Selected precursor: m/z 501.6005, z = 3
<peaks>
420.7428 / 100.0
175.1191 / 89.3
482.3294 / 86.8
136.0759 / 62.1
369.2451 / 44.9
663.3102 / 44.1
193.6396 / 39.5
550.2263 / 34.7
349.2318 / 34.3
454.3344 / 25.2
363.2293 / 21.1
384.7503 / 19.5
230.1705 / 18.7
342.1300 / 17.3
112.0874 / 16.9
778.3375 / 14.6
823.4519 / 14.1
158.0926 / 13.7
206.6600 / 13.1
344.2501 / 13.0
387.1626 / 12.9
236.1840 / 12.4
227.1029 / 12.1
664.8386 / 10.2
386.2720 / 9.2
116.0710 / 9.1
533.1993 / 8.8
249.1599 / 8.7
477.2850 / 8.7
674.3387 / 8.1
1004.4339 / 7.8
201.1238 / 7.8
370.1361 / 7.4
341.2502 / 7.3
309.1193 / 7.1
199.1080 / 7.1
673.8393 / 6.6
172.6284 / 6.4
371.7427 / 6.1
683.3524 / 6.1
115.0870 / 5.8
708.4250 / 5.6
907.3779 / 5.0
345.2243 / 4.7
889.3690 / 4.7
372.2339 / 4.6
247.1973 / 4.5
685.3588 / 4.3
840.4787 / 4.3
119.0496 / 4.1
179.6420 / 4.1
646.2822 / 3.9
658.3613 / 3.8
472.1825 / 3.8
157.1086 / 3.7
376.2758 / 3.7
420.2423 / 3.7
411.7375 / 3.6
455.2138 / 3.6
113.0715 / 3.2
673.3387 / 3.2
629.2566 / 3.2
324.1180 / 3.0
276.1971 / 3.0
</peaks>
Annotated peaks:
| m/z | ion |
|---|---|
| 420.7428 | b5²⁺ |
| 175.1191 | y1 |
| 482.3294 | b2-NH3 |
| 136.0759 | Y immonium |
| 663.3102 | y5 |
| 193.6396 | b1²⁺ |
| 550.2263 | y4 |
| 363.2293 | b4²⁺ |
| 230.1705 | whole tag |
| 342.1300 | int. PED |
| 112.0874 | R-NH3 immonium |
| 778.3375 | y6 |
| 823.4519 | b5-NH3 |
| 158.0926 | y1-NH3 |
| 387.1626 | y3 |
| 227.1029 | int. PE |
| 664.8386 | b9²⁺ |
| 386.2720 | b1 |
| 533.1993 | y4-NH3 |
| 477.2850 | b6²⁺ |
| 1004.4339 | y8 |
| 370.1361 | y3-NH3 |
| 199.1080 | int. PE-CO |
| 708.4250 | b4-NH3 |
| 907.3779 | y7 |
| 889.3690 | y7-H2O |
| 840.4787 | b5 |
| 646.2822 | y5-NH3 |
| 157.1086 | y1-H2O |
| 411.7375 | b5-H2O²⁺ |
| 455.2138 | int. LPED |
| 324.1180 | int. PED-H2O |
Match: [TMT6plex]-RLPEDLYN[Ammonia-loss]DR
Chance of being right: 75%
Other possibilities: none
Measured neutral mass: 1501.780 Da

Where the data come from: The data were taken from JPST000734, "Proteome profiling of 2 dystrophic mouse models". Sample: Mus musculus. Sample conditions: strain: C57BL/6 background; material: tibialis anterior muscle; health: mixed: healthy and Duchenne muscular dystrophy models; multiplexed genotypes: wild type, mdx, mdx52 (3 mice each); fraction: IEF fraction 49. Cleavage enzyme: trypsin. For these measurements the instrument was Q Exactive and fragmentation was done by HCD.